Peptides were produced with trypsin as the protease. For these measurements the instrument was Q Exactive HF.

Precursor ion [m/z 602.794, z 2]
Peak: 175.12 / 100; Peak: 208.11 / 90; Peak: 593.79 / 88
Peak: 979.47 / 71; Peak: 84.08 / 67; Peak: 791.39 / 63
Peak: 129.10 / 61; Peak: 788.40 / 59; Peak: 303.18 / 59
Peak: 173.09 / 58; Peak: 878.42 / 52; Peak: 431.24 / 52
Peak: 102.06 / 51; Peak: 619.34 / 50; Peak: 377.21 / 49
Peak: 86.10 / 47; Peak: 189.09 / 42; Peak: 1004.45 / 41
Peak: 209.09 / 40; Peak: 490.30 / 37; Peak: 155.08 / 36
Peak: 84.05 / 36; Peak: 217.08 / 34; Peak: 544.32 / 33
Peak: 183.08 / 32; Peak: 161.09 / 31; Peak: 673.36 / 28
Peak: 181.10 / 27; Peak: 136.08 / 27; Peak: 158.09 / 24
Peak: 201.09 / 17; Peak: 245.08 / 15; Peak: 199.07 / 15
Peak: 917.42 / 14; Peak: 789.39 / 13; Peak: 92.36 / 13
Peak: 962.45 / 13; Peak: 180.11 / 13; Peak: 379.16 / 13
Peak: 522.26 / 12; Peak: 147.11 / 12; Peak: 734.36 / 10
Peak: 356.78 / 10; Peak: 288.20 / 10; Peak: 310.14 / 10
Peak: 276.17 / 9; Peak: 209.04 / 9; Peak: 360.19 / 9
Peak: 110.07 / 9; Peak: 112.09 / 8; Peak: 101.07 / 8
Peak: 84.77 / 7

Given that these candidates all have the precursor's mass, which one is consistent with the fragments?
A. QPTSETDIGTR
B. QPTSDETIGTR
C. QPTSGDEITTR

Chosen: C (QPTSGDEITTR). The b and y ions that match come to 5 for A, 5 for B and 9 for C.

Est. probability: 99%
Peak labels:
  84.05 imm. E-H2O
  86.10 imm. L/I
  101.07 a1
  102.06 imm. E
  112.09 imm. R-NH3
  158.09 y1-NH3
  161.09 int. TS-CO
  175.12 y1
  189.09 int. TS
  208.11 b2-H2O
  209.09 b2-NH3
  217.08 int. DE-CO
  245.08 int. DE
  276.17 y2
  310.14 b3-NH3
  360.19 y3-NH3
  377.21 y3
  490.30 y4
  593.79 parent-H2O²⁺
  619.34 y5
  734.36 y6
  791.39 y7
  878.42 y8
  962.45 y9-NH3
  979.47 y9
Likely interfering peptide: EASEDEIQGAR (2+, m/z 602.77): b2 201.09, y3 303.18, y4 431.24, y5 544.32, y6 673.36